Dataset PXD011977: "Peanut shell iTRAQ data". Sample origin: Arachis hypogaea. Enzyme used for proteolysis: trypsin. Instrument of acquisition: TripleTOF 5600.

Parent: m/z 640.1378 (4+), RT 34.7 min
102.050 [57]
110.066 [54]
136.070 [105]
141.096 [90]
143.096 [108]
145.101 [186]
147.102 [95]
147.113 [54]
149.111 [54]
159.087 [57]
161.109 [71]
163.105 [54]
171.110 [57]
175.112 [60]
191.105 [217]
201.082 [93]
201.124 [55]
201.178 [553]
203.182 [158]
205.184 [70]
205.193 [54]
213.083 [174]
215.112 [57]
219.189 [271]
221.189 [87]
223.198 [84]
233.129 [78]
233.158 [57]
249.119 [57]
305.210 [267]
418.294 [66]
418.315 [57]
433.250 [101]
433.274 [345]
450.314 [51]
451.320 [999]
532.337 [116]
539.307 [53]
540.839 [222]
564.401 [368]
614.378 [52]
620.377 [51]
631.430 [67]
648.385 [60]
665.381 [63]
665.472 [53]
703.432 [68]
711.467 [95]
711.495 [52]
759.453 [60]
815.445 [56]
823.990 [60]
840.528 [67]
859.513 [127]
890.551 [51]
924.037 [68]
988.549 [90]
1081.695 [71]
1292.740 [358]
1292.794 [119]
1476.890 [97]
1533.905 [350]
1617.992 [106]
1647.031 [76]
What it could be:
1) (itraq8)-QSQK(itraq8)PDIAGLAEFLK(itraq8) (weak, 50%)
2) (itraq8)-QSQK(itraq8)PDLAGLAEFLK(itraq8) (weak, 50%)
Leucine and isoleucine cannot be told apart here.
Measured neutral mass: 2556.522 Da
Marked peaks (best match):
102.050 [57] (?)
110.066 [54] (?)
136.070 [105] (?)
141.096 [90] (?)
143.096 [108] (?)
145.101 [186] (?)
147.102 [95] (?)
147.113 [54] (?)
149.111 [54] (?)
159.087 [57] (?)
161.109 [71] (?)
163.105 [54] (?)
171.110 [57] (?)
175.112 [60] (?)
191.105 [217] (?)
201.082 [93] (?)
201.124 [55] (?)
201.178 [553] (?)
203.182 [158] (?)
205.184 [70] (?)
205.193 [54] (?)
213.083 [174] (?)
215.112 [57] (?)
219.189 [271] (?)
221.189 [87] (?)
223.198 [84] (?)
233.129 [78] (?)
233.158 [57] (?)
249.119 [57] (?)
305.210 [267] (?)
418.294 [66] (?)
418.315 [57] (?)
433.250 [101] (?)
433.274 [345] (b1+)
450.314 [51] (?)
451.320 [999] (y1+)
532.337 [116] (y7-H2O++)
539.307 [53] (?)
540.839 [222] (b4++)
564.401 [368] (y2+)
614.378 [52] (?)
620.377 [51] (a3+)
631.430 [67] (?)
648.385 [60] (?)
665.381 [63] (?)
665.472 [53] (?)
703.432 [68] (b7++)
711.467 [95] (y3+)
711.495 [52] (?)
759.453 [60] (?)
815.445 [56] (?)
823.990 [60] (b10++)
840.528 [67] (y4+)
859.513 [127] (b11++)
890.551 [51] (?)
924.037 [68] (b12++)
988.549 [90] (b13-H2O++)
1081.695 [71] (?)
1292.740 [358] (b6+)
1292.794 [119] (?)
1476.890 [97] (b8+)
1533.905 [350] (b9+)
1617.992 [106] (?)
1647.031 [76] (?)